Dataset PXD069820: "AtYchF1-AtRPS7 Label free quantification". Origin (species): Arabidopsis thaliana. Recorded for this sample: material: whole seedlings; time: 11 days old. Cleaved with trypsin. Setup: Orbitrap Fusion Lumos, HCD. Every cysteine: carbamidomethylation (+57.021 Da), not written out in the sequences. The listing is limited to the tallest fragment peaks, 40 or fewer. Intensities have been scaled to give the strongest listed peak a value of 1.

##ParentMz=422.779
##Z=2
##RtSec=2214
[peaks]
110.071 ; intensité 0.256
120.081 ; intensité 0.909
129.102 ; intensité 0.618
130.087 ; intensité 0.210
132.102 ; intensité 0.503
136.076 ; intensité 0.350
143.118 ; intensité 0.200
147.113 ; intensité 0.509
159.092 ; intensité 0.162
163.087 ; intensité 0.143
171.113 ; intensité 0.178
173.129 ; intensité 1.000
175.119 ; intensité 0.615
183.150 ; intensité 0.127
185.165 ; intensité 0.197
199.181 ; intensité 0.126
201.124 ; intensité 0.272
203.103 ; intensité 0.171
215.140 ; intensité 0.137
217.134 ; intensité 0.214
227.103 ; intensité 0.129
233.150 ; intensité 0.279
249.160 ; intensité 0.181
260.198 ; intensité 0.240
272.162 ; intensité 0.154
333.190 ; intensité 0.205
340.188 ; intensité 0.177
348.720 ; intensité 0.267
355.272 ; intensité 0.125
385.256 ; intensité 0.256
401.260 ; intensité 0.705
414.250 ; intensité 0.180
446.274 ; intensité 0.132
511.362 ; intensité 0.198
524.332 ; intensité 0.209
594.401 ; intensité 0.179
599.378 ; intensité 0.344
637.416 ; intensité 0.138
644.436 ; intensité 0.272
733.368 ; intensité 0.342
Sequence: SLGLTILK (0.90)
Modified residues: none; Calculated monoisotopic mass: 843.5430 Da; Share of listed intensity explained: 29%; Cleavages seen: 3 of 7; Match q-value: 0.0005; Stretches of unproven order: S1-L2, G3-I6
Marked peaks: 129.102 = y1-H2O, 130.087 = y1-NH3, 147.113 = y1, 173.129 = a2, 201.124 = b2, 260.198 = y2, 272.162 = int. GLT, 355.272 = y3-H2O, 644.436 = y6